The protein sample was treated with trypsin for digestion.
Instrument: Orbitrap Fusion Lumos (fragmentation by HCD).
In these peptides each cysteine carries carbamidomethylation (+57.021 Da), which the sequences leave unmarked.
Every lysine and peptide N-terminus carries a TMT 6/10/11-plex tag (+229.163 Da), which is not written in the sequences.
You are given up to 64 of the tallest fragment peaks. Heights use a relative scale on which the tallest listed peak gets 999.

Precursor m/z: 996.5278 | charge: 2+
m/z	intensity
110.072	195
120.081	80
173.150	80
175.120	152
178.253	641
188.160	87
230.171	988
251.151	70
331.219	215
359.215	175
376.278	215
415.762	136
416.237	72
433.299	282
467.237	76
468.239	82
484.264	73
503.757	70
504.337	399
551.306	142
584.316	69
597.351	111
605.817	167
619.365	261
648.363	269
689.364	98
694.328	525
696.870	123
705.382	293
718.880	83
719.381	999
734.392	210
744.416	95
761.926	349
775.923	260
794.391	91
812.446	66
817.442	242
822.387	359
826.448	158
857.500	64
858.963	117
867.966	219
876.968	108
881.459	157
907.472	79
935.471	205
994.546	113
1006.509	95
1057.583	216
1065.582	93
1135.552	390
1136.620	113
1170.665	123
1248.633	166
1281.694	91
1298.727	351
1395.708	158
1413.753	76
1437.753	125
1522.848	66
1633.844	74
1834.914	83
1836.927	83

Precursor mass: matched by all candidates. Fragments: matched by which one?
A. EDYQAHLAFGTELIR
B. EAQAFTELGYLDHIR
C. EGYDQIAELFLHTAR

EGYDQIAELFLHTAR, option C.

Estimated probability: 99%
Ion assignments: 175.120 [y1]; 484.264 [y4]; 597.351 [y5]; 744.416 [y6]; 857.500 [y7]; 1057.583 [y9]; 1170.665 [y10]; 1298.727 [y11]; 1413.753 [y12]; 1633.844 [y14]; 359.215 [b1]; 416.237 [b2]; 694.328 [b4]; 822.387 [b5]; 935.471 [b6]; 1006.509 [b7]; 1135.552 [b8]; 1248.633 [b9]; 1395.708 [b10]; 467.237 [y4-17]; 1281.694 [y11-17]; 331.219 [a1]; 551.306 [a3]; 794.391 [a5]; 907.472 [a6]; 110.072 [immonium H]; 120.081 [immonium F]; 230.171 [tag ion]